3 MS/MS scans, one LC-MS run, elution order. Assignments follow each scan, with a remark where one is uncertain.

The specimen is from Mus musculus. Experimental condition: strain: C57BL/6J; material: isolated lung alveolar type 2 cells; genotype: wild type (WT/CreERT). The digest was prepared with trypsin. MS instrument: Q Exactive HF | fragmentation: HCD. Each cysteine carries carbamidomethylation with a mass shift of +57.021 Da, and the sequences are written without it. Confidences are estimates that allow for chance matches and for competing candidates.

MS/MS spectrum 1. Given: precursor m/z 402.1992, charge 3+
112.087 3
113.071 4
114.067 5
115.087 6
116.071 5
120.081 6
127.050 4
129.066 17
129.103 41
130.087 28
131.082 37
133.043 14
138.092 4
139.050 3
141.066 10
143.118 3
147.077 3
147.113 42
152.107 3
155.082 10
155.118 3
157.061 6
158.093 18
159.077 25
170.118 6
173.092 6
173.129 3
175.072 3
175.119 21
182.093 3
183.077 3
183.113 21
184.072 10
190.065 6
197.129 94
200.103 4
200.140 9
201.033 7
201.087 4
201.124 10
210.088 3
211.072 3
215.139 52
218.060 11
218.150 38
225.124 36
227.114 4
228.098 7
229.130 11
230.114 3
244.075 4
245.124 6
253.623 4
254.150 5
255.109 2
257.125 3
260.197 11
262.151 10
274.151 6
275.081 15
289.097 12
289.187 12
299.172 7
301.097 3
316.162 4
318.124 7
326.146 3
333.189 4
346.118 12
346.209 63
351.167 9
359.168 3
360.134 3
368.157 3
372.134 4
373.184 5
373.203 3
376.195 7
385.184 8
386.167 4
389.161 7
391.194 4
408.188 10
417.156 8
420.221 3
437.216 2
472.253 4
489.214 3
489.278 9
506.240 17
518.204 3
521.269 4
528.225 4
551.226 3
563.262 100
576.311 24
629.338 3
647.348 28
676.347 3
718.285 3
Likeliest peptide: no peptide assigned

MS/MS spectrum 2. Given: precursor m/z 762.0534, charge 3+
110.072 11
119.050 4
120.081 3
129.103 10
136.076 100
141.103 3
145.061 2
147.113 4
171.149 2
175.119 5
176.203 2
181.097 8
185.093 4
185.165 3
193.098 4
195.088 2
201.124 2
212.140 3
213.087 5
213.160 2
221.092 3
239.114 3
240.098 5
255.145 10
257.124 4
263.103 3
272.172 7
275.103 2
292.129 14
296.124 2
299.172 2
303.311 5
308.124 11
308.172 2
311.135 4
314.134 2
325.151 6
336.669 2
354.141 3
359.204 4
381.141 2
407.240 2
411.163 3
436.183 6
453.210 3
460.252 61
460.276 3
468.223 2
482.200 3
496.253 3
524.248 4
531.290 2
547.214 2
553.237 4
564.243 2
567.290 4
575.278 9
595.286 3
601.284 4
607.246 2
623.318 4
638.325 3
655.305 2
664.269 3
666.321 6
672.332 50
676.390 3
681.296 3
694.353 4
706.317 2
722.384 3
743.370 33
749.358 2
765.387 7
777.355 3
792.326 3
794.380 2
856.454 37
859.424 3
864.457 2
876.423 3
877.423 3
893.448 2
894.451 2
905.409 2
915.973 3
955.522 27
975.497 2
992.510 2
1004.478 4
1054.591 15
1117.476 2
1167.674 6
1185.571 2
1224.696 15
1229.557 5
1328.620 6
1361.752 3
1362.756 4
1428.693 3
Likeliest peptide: unknown

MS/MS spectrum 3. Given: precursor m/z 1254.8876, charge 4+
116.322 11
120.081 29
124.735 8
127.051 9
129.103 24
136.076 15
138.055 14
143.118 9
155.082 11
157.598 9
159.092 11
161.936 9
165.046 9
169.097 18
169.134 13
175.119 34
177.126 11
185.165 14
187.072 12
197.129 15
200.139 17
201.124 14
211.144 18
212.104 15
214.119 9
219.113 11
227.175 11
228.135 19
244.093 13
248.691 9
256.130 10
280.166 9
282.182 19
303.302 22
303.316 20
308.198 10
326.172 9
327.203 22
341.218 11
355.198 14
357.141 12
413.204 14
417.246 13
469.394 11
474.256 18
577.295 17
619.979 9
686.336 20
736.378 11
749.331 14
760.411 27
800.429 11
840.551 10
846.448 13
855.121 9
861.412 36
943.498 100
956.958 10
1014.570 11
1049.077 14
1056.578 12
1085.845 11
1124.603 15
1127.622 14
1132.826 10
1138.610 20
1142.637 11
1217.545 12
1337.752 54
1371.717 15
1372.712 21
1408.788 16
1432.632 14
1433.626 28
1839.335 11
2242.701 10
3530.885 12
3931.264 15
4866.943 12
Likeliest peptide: unidentified